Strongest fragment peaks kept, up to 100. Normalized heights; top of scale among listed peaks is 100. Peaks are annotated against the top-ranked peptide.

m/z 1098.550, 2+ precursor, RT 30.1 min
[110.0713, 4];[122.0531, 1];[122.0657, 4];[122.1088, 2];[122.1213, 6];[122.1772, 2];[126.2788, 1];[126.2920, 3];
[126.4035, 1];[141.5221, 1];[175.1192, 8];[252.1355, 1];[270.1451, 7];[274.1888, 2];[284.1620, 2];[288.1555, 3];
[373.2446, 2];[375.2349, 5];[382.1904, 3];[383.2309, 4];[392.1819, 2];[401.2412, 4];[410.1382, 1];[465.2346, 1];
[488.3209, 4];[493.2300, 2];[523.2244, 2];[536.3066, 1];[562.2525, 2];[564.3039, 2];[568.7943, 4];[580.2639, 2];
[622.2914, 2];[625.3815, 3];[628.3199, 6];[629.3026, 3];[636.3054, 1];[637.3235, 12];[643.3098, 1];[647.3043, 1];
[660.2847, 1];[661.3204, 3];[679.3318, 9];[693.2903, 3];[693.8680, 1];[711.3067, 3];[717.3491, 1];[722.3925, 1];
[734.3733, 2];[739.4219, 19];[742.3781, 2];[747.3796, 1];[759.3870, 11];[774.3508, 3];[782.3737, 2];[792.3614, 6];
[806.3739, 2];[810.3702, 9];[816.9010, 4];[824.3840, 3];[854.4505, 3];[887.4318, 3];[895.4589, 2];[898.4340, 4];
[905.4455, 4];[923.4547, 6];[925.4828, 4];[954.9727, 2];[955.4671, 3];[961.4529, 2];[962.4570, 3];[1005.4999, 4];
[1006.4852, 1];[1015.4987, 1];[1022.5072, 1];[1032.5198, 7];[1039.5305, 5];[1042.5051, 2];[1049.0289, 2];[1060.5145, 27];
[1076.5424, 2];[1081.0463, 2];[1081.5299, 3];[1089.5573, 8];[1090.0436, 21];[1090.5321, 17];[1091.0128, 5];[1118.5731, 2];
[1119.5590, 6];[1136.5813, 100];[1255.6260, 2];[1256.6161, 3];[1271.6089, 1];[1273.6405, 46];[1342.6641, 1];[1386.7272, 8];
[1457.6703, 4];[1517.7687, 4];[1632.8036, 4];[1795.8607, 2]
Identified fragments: immonium H at 110.07, y1 at 175.12, b3-H2O at 270.15, y2 at 274.19, b3 at 288.16, a4 at 373.24, y3 at 375.23, internal MIH at 382.19, b4-H2O at 383.23, internal LYD at 392.18, b4 at 401.24, internal YDM at 410.14, internal STLY at 465.23, y4 at 488.32, internal TLYD at 493.23, internal LYDM at 523.22, a5 at 536.31, b5 at 564.30, y10++ at 568.79, y5 at 625.38, y11-H2O++ at 628.32, b11++ at 636.31, y11++ at 637.32, b6-H2O at 661.32, b6 at 679.33, y12++ at 693.87, y6-NH3 at 722.39, y6 at 739.42, y13++ at 759.39, a7 at 782.37, b7-H2O at 792.36, b7 at 810.37, y14++ at 816.90, y7 at 854.45, a8 at 895.46, y15++ at 898.43, b8-H2O at 905.45, b8 at 923.45, y8 at 925.48, y16++ at 954.97, y16++ isotope at 955.47, y17++ at 1005.50, y9-NH3 at 1022.51, a9 at 1032.52, y9 at 1039.53, b9-H2O at 1042.51, b9 at 1060.51, precursor-NH3++ at 1090.04, y10-H2O at 1118.57, y10-NH3 at 1119.56, y10 at 1136.58, y11-H2O at 1255.63, y11-NH3 at 1256.62, b11 at 1271.61, y11 at 1273.64, y12 at 1386.73, b13 at 1457.67, y13 at 1517.77, y14 at 1632.80, y15 at 1795.86
Candidate: VSTLYDMIHPNADNHLTVR (prob. 0.99)
PTMs: none | Elemental formula: C95H150N28O30S | Theoretical neutral mass: 2195.0793 Da | Explained intensity: 80% | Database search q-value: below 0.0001 | From protein: Peroxidase (Celly_1157, F0RFN7) | Species: Cellulophaga lytica

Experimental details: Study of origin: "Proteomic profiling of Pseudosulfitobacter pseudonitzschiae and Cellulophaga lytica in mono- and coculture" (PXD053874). Species listed for the study: Cellulophaga lytica and Pseudosulfitobacter pseudonitzschiae. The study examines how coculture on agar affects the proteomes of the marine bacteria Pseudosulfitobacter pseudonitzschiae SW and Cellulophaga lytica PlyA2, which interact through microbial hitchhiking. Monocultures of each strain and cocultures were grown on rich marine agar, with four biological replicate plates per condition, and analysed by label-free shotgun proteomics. Conditions of this sample: material: cells from agar colonies; medium: RMAR agar (1.2% agar). Protease used: trypsin. Data were collected with HCD fragmentation on Orbitrap Exploris 480.